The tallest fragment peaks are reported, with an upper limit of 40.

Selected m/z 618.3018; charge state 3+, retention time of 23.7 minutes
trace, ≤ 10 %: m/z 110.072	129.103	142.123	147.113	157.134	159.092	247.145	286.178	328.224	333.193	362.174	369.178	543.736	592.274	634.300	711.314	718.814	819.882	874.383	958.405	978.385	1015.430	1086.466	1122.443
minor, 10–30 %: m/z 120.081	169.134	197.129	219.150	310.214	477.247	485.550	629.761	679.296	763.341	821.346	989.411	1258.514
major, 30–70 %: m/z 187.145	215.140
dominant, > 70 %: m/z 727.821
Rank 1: ITLAPVGDAGHGGDDGSWK, 0.99
Elemental formula: C80H121N23O28
Calculated monoisotopic mass: 1851.8751 Da
Explained intensity: 72%
Cleavages seen: 13 of 18
Protein: Ribosomal protein S1, putative (DVU_1469, Q72C15)
Protein's organism: Nitratidesulfovibrio vulgaris
Precursor neutral mass: 1851.884 Da
Residues the ladder does not order: I1-T2, G7-D8, G12-D14, G16-S17
Ion assignments: 110.072 immonium H | 129.103 y_1-H2O | 147.113 y_1 | 159.092 immonium W | 187.145 a_2 | 197.129 b_2-H2O | 215.140 b_2 | 286.178 internal-TLA | 310.214 b_3-H2O | 328.224 b_3 | 333.193 y_2 | 369.178 internal-PVGD | 477.247 y_4 | 543.736 y_11(2+) | 592.274 y_5 | 629.761 y_13(2+) | 679.296 y_14(2+) | 718.814 y_15-H2O(2+) | 727.821 y_15(2+) | 763.341 y_16(2+) | 819.882 y_17(2+) | 821.346 y_8 | 958.405 y_9 | 1015.430 y_10 | 1086.466 y_11 | 1258.514 y_13

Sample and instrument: Organisms in this study: Nitratidesulfovibrio vulgaris str. Hildenborough and Methanococcus maripaludis S2. The peptides result from digestion with trypsin. The spectra come from Orbitrap Exploris 480, and fragmentation was by HCD.